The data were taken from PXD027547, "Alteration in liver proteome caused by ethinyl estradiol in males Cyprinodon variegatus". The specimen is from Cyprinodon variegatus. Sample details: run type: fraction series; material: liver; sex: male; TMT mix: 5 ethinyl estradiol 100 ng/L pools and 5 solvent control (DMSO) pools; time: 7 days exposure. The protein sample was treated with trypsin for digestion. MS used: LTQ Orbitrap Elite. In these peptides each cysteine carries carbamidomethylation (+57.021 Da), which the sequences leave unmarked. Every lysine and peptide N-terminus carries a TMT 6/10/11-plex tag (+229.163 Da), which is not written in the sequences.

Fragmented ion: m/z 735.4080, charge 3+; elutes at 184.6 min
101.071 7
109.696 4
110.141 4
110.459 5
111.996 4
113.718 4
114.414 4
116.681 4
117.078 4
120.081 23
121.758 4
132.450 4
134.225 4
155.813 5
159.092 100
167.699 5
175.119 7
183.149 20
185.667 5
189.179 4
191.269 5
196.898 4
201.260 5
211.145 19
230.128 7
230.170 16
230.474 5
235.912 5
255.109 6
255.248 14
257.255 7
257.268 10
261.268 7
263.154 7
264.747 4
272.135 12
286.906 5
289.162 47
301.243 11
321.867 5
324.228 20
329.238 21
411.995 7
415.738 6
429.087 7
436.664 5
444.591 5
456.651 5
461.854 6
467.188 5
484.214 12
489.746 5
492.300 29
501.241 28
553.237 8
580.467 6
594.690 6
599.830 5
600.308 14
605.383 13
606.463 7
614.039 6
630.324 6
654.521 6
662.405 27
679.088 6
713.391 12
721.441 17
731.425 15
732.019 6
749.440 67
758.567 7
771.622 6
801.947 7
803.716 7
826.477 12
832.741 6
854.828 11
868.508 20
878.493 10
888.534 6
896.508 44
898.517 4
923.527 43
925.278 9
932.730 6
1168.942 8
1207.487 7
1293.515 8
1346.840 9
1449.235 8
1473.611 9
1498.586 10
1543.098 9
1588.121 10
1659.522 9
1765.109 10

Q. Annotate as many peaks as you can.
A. 175.119 is y1 | 289.162 is y2 | 501.241 is y4 | 600.308 is y5 | 713.391 is y6 | 826.477 is y7 | 923.527 is y8 | 329.238 is b1 | 492.300 is b2 | 605.383 is b3 | 662.405 is b4 | 749.440 is b5 | 896.508 is b6 | 272.135 is y2-NH3 | 484.214 is y4-NH3 | 731.425 is b5-H2O | 878.493 is b6-H2O | 301.243 is a1 | 721.441 is a5 | 868.508 is a6 | 183.149 is PL-CO internal | 211.145 is PL internal | 324.228 is PLL internal | 101.071 is imm. Q | 120.081 is imm. F | 159.092 is imm. W | 230.170 is tag ion

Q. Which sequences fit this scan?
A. VYIGSFWAQPLLVPDNR (confident)

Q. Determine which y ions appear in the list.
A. y1, y2, y4, y5, y6, y7 and y8.